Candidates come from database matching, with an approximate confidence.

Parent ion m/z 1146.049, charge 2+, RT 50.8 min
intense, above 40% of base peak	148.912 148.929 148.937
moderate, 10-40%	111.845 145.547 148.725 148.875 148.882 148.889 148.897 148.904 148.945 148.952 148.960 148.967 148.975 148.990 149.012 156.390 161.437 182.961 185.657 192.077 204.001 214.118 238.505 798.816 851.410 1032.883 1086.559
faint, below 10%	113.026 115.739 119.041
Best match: VNMGAEPLNNTIWGLNM(ox)SWK
Conf.: 60%
Precursor neutral mass: 2290.083 Da
Fragment matches: 214.118 b2 | 851.410 y7

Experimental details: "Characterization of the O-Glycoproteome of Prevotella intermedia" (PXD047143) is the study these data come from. Derived from Prevotella intermedia ATCC 25611 = DSM 20706. Sample details: strain: ATCC 25611. The proteins underwent trypsin digestion. MS used: Orbitrap Fusion Lumos.